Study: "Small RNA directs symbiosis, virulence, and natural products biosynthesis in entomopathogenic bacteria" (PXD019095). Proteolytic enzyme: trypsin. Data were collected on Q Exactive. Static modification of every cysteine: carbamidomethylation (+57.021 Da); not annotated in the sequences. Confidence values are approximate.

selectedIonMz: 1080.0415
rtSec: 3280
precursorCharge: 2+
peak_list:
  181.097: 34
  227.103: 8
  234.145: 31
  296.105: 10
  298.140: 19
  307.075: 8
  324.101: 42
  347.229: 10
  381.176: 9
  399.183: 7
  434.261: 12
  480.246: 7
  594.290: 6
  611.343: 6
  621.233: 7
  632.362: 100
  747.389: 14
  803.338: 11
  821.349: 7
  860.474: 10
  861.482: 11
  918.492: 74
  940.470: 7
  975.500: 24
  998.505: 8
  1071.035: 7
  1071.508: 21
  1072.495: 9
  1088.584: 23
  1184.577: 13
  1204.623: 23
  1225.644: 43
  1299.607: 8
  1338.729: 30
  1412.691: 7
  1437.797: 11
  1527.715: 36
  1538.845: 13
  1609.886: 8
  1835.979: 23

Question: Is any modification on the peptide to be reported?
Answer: No modification to report.

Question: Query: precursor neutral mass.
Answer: By the relation M = (m/z − 1.00728) × 2, M is 2158.068 Da.

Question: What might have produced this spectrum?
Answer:
1) YCPEATVLHIDIDPTSISK, probability 99%

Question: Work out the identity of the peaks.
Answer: 227.103 (internal PE); 234.145 (y2); 296.105 (a2); 298.140 (internal PEA); 324.101 (b2); 347.229 (y3); 399.183 (internal PEAT); 434.261 (y4); 611.343 (internal PEATVL); 621.233 (b5); 632.362 (y6); 747.389 (y7); 803.338 (b7-H2O); 821.349 (b7); 860.474 (y8); 861.482 (y8 M+1); 918.492 (y17++); 975.500 (y9); 998.505 (y18++); 1071.035 (precursor-H2O++); 1088.584 (y10); 1184.577 (b10); 1225.644 (y11); 1299.607 (b11); 1338.729 (y12); 1412.691 (b12); 1437.797 (y13); 1527.715 (b13); 1538.845 (y14); 1609.886 (y15); 1835.979 (y17)

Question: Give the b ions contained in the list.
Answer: b2, b5, b7, b10, b11, b12 and b13.

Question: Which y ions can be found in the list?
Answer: y2, y3, y4, y6, y7, y8, y9, y10, y11, y12, y13, y14, y15, y17 and y18.

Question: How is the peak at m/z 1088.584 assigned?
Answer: The peak at m/z 1088.584 is the ion y10, which here means the last 10 residues (IDIDPTSISK), charge 1+.

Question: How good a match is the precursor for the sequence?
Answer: Expected m/z 1080.0381; deviation +3.2 ppm.